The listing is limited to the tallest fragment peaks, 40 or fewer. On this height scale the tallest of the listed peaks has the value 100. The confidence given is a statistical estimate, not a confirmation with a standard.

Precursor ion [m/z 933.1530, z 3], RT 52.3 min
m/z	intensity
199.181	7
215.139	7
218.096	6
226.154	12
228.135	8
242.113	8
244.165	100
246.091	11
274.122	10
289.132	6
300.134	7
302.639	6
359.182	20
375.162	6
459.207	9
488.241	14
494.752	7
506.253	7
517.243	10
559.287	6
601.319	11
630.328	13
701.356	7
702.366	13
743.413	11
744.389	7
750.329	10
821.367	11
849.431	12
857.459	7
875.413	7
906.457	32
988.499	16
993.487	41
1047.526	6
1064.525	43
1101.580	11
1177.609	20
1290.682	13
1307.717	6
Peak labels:
mz,ion
244.165,y2 +PK
601.319,y5 +LED
702.366,y6 +T
849.431,y7 +F
906.457,y8 +G
993.487,y9 +S
1064.525,y10 +A
1177.609,y11 +L
1290.682,y12 +L
274.122,b2 +IC(+57.02)
517.243,b4 +KD
630.328,b5 +L
743.413,b6 +I
857.459,b7 +N
988.499,b8 +M
494.752,b8^2
1101.580,b9 +L
226.154,y2-H2O
215.139,internal-TL
218.096,internal-NM-CO
228.135,internal-IN
246.091,internal-NM
289.132,internal-C(+57.02)K
459.207,internal-TLED
Interpretation: IC(+57.02)KDLINMLFSTALLASGFTLEDPK - 0.99
Chemical formula: C126H205N29O38S2
Mass error: -2.5 ppm
Backbone bonds with an ion: 16 of 24
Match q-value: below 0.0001
Taxon: Echinococcus multilocularis
Stretches of unproven order: I1-C2, K3-D4, F10-A13, L21-D23, P24-K25

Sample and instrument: The material is from Echinococcus multilocularis. Experimental condition: material: metacestode vesicle tissue; method: nanoLC C18, Q Exactive, data-dependent label-free. Digestion: trypsin. MS2 fragmentation method: HCD.